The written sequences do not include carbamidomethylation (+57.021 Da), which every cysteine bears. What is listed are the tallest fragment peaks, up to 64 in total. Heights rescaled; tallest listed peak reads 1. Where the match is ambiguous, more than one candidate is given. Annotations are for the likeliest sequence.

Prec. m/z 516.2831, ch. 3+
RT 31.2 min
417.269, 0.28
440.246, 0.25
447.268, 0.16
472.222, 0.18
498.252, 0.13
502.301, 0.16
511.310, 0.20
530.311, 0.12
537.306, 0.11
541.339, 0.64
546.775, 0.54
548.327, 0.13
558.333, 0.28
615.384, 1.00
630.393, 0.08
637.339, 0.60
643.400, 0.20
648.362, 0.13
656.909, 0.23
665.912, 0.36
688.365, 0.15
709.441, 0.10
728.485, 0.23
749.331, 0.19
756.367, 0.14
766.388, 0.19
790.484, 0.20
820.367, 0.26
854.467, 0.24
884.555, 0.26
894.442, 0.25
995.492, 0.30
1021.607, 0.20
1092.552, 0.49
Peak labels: 498.252: y8++; 546.775: y9++; 637.339: y5; 766.388: y6; 894.442: y7; 995.492: y8; 1092.552: y9
Putative peptide: IDIIPTQEPIHDR (fairly confident, 90%)
Precursor mass error: +8.0 ppm | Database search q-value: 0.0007 | Residues whose order the peaks leave open: I1-I4, P9-R13

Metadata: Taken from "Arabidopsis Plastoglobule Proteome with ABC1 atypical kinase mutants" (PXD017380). Origin (species): Arabidopsis thaliana. Sample conditions: strain: Col-0; time: 2.5 weeks growth; medium: soil, 16 hour photoperiod. Enzyme used for proteolysis: trypsin. Measured on Q Exactive.